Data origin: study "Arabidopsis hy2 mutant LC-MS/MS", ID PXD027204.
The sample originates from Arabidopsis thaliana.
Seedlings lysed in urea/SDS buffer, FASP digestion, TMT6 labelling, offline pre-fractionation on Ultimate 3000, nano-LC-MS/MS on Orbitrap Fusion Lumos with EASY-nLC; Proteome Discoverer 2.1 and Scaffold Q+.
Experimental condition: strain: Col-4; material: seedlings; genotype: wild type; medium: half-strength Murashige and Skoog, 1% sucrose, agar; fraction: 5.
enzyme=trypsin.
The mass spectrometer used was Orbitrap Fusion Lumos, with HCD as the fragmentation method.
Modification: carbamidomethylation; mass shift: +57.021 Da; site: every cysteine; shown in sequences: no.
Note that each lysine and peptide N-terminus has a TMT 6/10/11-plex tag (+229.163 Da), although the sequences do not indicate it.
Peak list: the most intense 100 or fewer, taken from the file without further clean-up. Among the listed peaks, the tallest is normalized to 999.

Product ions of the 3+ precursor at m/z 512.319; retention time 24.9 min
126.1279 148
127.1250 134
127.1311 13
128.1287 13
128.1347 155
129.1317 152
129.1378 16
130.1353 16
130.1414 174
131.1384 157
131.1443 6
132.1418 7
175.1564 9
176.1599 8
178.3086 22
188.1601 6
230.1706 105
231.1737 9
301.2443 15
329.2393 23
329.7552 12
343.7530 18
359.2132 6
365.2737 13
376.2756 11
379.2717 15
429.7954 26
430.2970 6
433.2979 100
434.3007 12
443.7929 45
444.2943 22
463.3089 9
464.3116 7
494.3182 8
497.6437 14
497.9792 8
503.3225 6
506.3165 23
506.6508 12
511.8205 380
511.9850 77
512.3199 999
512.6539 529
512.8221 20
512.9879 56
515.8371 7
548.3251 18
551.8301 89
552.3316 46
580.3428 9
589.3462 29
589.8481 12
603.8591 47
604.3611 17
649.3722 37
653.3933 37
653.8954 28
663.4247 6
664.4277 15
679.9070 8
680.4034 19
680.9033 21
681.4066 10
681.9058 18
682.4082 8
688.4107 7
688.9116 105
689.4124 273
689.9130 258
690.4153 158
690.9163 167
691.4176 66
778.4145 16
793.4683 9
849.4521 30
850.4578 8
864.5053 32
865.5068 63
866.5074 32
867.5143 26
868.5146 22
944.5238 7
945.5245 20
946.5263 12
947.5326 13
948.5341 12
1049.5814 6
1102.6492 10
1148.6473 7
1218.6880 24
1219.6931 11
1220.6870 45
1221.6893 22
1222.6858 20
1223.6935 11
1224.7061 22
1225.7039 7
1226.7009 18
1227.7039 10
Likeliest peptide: VKAETDGK [0.99]
Backbone bonds with an ion: 7 of 7
Peaks accounted for:
512.3199 p(3+)
512.6539 p(3+) isotope
130.1414 reporter ion
131.1384 reporter ion
128.1347 reporter ion
129.1317 reporter ion
126.1279 reporter ion
127.1250 reporter ion
230.1706 whole tag
433.2979 y2
551.8301 b6(2+)
512.9879 p(3+) 2nd isotope
603.8591 y7(2+)
552.3316 b6(2+) isotope
443.7929 b4(2+)
649.3722 y4
849.4521 y6
329.2393 b1
506.3165 p-H2O(3+)
444.2943 b4(2+) isotope
343.7530 b2(2+)
548.3251 y3
604.3611 y7(2+) isotope
778.4145 y5
130.1353 reporter ion
129.1378 reporter ion
379.2717 b3(2+)
301.2443 a1
127.1311 reporter ion
128.1287 reporter ion
506.6508 p-H2O(3+) isotope
434.3007 y2 isotope
376.2756 y1
1102.6492 b6
231.1737 whole tag isotope
580.3428 b7(2+)
850.4578 y6 isotope
494.3182 b5(2+)
132.1418 reporter ion isotope
131.1443 reporter ion